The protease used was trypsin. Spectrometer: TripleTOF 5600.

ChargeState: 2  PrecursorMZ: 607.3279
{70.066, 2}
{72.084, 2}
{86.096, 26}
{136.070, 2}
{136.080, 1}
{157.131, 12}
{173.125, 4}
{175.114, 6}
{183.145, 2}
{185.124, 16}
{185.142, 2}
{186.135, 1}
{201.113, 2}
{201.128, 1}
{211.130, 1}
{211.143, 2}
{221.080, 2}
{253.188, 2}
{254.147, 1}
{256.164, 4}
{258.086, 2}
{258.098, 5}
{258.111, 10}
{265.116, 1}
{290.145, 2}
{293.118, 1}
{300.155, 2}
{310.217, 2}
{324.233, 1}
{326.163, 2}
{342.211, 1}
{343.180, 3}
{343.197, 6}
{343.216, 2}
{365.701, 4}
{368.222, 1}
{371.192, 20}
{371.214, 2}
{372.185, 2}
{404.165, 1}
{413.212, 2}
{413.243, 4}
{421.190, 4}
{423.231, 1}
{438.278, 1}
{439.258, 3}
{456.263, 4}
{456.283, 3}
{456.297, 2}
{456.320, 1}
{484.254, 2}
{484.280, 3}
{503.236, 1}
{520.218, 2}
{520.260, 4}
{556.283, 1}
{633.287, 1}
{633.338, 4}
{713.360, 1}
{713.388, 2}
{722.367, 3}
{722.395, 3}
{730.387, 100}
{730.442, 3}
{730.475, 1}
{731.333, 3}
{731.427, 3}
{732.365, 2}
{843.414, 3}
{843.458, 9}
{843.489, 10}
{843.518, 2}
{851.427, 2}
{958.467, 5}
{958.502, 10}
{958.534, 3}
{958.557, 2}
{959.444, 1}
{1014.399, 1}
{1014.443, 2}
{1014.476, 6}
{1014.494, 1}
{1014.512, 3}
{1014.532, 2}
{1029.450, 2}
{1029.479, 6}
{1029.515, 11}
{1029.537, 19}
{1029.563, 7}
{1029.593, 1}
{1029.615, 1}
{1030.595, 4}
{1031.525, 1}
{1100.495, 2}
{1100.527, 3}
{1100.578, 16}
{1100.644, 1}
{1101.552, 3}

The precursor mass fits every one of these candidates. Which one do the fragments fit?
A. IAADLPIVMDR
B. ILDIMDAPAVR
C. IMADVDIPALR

A, peptide IAADLPIVMDR.

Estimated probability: 99%
What each peak is: 70.066 -> immonium P; 86.096 -> immonium L/I; 157.131 -> a2; 175.114 -> y1; 185.124 -> b2; 211.143 -> int. LP; 256.164 -> b3; 258.111 -> int. AAD; 290.145 -> y2; 300.155 -> int. ADL; 310.217 -> int. PIV; 324.233 -> int. LPI; 343.197 -> a4; 365.701 -> y6^2+; 371.192 -> b4; 404.165 -> y3-17; 413.243 -> y7-18^2+; 421.190 -> y3; 439.258 -> int. DLPI; 456.283 -> a5; 484.280 -> b5; 503.236 -> y4-17; 520.260 -> y4; 556.283 -> int. PIVMD; 633.338 -> y5; 713.360 -> y6-17; 730.387 -> y6; 843.489 -> y7; 958.502 -> y8; 1029.537 -> y9; 1100.578 -> y10